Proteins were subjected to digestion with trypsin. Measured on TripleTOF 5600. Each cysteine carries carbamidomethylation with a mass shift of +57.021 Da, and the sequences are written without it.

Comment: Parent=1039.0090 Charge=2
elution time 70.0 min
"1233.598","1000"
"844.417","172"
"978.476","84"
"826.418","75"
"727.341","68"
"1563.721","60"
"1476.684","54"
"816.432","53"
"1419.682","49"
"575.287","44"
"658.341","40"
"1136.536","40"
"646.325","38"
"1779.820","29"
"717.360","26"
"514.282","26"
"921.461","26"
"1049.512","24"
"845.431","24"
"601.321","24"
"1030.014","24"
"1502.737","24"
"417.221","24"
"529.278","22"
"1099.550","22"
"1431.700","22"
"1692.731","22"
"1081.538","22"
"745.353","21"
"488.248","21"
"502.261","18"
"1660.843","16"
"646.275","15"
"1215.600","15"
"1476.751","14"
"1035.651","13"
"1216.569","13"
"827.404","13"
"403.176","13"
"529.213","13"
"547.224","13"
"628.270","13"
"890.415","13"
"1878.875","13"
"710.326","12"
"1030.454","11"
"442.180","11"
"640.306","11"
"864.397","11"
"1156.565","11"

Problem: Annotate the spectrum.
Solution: y14 1233.60, b8 844.42, y11 978.48, b8-H2O 826.42, y17 1563.72, y16 1476.68, y15 1419.68, y6 575.29, b7 658.34, y13 1136.54, y7 646.33, y19 1779.82, y8 717.36, b5 514.28, y10 921.46, y12 1049.51, b6 601.32, p-H2O++ 1030.01, b16 1502.74, y4 417.22, b11 1099.55, b15 1431.70, b11-H2O 1081.54, y5 488.25, y14-H2O 1215.60, y14-NH3 1216.57, y19++ 890.42, y20 1878.88, b12 1156.57

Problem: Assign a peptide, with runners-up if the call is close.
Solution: VVVSESGWPSAGGFAASAGNAR (prob. 99%)

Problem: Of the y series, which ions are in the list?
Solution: y4, y5, y6, y7, y8, y10, y11, y12, y13, y14, y15, y16, y17, y19 and y20.

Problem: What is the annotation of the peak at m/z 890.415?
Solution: Peak at m/z 890.415, assigned y19++: the last 19 residues (SESGWPSAGGFAASAGNAR), charge 2+.

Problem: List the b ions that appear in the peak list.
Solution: b5, b6, b7, b8, b11, b12, b15 and b16.